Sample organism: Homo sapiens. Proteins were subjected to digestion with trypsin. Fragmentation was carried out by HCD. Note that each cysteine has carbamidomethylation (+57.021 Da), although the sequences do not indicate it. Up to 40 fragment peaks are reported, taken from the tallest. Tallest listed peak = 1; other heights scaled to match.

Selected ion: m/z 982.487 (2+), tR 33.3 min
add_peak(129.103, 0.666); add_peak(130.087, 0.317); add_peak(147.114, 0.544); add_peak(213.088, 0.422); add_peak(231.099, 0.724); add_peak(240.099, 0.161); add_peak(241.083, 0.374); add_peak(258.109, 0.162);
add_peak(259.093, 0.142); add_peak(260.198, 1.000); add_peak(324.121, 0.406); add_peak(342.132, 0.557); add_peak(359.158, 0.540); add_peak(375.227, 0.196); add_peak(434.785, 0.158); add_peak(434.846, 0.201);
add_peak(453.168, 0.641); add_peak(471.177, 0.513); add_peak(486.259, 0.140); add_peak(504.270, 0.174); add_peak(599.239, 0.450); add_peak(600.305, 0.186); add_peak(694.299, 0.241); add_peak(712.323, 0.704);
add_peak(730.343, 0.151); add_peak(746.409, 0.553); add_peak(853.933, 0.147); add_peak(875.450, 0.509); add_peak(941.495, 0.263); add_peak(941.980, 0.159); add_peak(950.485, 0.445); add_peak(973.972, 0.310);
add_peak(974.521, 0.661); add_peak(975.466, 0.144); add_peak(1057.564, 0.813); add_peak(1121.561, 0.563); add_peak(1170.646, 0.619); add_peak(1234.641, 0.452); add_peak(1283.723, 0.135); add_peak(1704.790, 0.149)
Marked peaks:
- 147.114: y_1 +K
- 260.198: y_2 +L
- 375.227: y_3 +D
- 504.270: y_4 +E
- 746.409: y_6 +NK
- 875.450: y_7 +E
- 974.521: y_8 +V
- 1121.561: y_9 +M[Oxidation]
- 1234.641: y_10 +L
- 259.093: b_2 +EE
- 1704.790: b_14
- 129.103: y_1-H2O
- 130.087: y_1-NH3
- 486.259: y_4-H2O
- 1057.564: y_9-CH4SO
- 1170.646: y_10-CH4SO
- 1283.723: y_11-CH4SO
- 241.083: b_2-H2O
- 342.132: b_3-H2O
- 471.177: b_4-H2O
- 599.239: b_5-H2O
- 712.323: b_6-H2O
- 231.099: a_2
- 950.485: precursor-CH4SO++
- 973.972: precursor-NH3++
- 240.099: int(EQ-H2O)
- 258.109: int(EQ)
- 359.158: int(TEQ)
Peptide matches: {"EETEQLLM[Oxidation]VENKEDLK": "99%"}
Modified residues: oxidation on M8
Calculated monoisotopic mass: 1962.9456 Da
Explained intensity: 80%
Bond coverage: 10 of 15
From protein: piRNA biogenesis protein EXD1 (EXD1, Q8NHP7)